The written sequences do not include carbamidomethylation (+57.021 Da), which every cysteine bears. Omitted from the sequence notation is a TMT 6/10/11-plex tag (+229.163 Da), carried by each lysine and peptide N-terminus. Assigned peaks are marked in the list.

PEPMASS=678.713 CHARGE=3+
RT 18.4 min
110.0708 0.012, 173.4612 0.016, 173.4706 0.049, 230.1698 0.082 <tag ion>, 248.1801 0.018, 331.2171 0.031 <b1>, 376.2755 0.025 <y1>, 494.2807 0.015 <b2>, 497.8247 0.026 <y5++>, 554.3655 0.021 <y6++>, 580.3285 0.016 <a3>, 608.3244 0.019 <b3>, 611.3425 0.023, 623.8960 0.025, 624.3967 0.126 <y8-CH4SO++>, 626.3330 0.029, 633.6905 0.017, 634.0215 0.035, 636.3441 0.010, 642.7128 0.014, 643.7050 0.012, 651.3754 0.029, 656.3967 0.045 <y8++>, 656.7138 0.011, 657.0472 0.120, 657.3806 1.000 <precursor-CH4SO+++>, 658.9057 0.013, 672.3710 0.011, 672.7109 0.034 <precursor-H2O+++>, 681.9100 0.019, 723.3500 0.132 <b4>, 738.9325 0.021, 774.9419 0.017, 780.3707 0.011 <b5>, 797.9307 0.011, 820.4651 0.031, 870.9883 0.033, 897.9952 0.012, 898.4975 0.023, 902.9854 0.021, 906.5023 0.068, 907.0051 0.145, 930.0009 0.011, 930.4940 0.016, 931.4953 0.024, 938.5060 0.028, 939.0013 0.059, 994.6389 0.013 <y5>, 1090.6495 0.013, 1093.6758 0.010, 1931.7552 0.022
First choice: TYNN(deam)GM(ox)LGGFKK (confidence 90%)
Chemical formula: C83[13C]12H151N18[15N]3O25S
Calculated mass: 2033.1224 Da
Protein match: Putative mitochondrial phosphate carrier protein (CTHT_0005820, G0RY88)
Residues: 49-60
Species: Chaetomium thermophilum

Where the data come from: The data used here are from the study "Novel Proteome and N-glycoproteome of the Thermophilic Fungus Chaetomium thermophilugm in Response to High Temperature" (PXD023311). This sample is of Thermochaetoides thermophila origin. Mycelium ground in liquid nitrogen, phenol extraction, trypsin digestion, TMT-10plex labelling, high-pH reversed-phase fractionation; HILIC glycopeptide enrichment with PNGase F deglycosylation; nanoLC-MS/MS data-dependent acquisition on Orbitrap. Recorded for this sample: strain: CGMCC 3.17990; material: mycelium; medium: CCM medium; time: 3 days growth; temperature: 30, 50 and 55 °C mixed in one TMT set; fraction: 16. Protein cleavage by trypsin. Measured on Q Exactive Plus (HCD).